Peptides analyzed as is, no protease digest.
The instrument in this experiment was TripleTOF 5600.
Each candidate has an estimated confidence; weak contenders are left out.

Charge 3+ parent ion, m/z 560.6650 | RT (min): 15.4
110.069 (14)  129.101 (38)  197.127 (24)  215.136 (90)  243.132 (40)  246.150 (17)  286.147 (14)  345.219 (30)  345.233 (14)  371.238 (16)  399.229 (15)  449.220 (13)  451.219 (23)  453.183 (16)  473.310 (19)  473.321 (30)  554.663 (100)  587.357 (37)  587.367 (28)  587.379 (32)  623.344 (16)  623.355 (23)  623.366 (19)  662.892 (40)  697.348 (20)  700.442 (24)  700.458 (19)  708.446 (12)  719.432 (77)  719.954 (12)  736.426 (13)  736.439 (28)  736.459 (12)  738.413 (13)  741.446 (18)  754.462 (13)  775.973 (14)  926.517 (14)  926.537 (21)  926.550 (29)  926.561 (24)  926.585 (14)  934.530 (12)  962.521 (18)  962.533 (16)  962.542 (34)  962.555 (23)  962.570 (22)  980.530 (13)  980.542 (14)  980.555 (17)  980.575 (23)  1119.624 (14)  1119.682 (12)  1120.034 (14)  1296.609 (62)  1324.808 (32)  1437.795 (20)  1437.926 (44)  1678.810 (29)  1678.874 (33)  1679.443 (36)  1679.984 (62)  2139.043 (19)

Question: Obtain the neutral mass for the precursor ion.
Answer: Computed: 1678.973 Da. Method: (m/z − 1.00728) × 3.

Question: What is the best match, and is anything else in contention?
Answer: ELIERIPELNKVAR 0.99

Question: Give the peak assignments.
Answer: 215.136 = a2; 243.132 = b2; 246.150 = y2; 345.219 = y3; 399.229 = internal IER; 473.321 = y4; 554.663 = p-H2O^3; 587.367 = y5; 623.355 = b5-H2O; 662.892 = y11^2; 700.442 = y6; 719.432 = y12^2; 736.439 = b6-H2O; 754.462 = b6; 775.973 = y13^2; 926.537 = y8; 962.533 = b8-H2O; 980.542 = b8; 1324.808 = y11; 1679.984 = p

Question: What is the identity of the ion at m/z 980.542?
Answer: The signal at m/z 980.542 is annotated b8: the first 8 residues (ELIERIPE), charge 1+.

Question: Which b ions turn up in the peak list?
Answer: b2, b6 and b8.